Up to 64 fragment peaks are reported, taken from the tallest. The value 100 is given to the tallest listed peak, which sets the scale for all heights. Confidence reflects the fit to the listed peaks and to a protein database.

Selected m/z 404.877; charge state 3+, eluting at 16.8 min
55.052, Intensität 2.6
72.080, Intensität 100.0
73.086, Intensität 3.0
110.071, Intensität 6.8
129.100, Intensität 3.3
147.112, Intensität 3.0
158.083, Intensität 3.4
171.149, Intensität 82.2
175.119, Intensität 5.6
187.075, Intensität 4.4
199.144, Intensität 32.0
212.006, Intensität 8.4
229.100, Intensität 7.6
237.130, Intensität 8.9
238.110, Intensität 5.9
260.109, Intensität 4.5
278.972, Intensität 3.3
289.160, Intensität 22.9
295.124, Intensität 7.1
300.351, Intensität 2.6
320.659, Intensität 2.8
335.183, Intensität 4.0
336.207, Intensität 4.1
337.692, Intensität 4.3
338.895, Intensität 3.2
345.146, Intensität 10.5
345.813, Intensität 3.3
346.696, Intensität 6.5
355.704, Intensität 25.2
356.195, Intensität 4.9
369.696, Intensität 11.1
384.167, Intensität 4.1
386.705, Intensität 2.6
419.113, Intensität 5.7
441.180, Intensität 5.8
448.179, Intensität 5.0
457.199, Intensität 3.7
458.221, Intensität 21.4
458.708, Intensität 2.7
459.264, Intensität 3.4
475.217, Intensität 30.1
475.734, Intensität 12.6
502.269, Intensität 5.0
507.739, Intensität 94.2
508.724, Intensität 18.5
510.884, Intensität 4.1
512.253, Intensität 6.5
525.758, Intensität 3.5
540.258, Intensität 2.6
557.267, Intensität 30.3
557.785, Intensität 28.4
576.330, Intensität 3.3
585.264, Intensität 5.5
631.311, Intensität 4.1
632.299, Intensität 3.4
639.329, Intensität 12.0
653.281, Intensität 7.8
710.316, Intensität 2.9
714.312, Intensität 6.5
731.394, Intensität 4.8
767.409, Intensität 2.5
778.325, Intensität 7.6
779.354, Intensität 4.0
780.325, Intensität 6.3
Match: VVVHM(ox)GVGEGGR
Estimated probability: 0.98
Modifications: oxidation on M5; Elemental formula: C50H85N17O16S; Explained intensity: 57%; From protein: Large ribosomal subunit protein uL5 (rpl5, P50557); Protein's organism: Haloferax mediterranei; Order not fixed by the main ion series: V3-M5, G8-E9
Explained peaks: 72.08 [V immonium], 110.07 [H immonium], 171.15 [a2], 175.12 [y1], 199.14 [b2], 289.16 [y3], 369.70 [b7++], 384.17 [VHM(ox) internal], 475.22 [y5], 507.74 [y10++], 557.27 [y11++], 631.31 [y7], 639.33 [b6]

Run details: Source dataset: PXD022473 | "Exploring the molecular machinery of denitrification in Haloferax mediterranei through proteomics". Sample origin: Haloferax mediterranei ATCC 33500. The sample: strain: R-4 (ATCC 33500); material: membrane fraction (detergent micelles); genotype: wild type; treatment: anaerobic with 50 mM nitrate (denitrifying); time: 6 days anaerobic incubation; medium: 20% salt water with 0.5% yeast extract; extract: Triton X-100 solubilised membrane proteins; method: reversed-phase peptide LC, positive ESI QTOF, Auto MS/MS. The protein sample was treated with trypsin for digestion. Fragmentation | CID.